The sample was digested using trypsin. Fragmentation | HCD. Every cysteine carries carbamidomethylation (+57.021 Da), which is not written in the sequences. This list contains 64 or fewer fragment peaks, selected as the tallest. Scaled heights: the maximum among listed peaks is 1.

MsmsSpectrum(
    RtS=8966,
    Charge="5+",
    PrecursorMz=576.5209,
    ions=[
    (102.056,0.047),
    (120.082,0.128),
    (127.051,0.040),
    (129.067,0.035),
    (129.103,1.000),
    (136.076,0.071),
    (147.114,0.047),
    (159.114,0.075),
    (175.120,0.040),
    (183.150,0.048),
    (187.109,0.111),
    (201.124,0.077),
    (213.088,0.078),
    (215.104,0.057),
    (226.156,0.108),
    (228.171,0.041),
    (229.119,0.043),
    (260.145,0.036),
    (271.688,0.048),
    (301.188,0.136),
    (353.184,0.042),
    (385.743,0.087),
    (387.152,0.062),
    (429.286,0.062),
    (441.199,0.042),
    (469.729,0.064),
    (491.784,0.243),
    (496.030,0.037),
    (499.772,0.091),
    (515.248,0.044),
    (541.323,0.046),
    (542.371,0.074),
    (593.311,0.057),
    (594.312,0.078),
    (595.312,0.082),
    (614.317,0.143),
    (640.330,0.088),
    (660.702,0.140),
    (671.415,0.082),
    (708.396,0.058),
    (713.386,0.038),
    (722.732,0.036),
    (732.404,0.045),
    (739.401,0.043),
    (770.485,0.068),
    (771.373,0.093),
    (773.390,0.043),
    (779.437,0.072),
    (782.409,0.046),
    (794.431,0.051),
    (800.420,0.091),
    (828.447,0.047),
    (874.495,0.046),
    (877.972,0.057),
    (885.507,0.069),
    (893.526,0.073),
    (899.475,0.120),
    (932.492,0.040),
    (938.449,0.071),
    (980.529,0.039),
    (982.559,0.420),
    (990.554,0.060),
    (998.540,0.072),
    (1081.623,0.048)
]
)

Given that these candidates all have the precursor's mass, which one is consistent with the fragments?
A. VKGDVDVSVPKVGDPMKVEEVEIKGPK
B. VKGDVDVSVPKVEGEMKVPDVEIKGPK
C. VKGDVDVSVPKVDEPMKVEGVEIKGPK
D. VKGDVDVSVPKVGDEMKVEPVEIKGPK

B

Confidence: very strong
Peak labels: 102.06 [immonium E]; 129.10 [y_1-H2O+]; 147.11 [y_1+]; 226.16 [y_2-H2O+]; 228.17 [b_2+]; 271.69 [y_5++]; 301.19 [y_3+]; 385.74 [y_7++]; 387.15 [int(GDVD)]; 429.29 [y_4+]; 441.20 [int(PDVE)]; 491.78 [y_9++]; 541.32 [y_10++]; 542.37 [y_5+]; 614.32 [b_6+]; 640.33 [int(PKVEGE)]; 660.70 [y_18+++]; 671.42 [y_6+]; 713.39 [b_7+]; 722.73 [y_20+++]; 770.49 [y_7+]; 782.41 [b_8-H2O+]; 800.42 [b_8+]; 828.45 [y_15++]; 877.97 [y_16++]; 885.51 [y_8+]; 899.48 [b_9+]; 982.56 [y_9+]; 990.55 [y_18++]; 1081.62 [y_10+]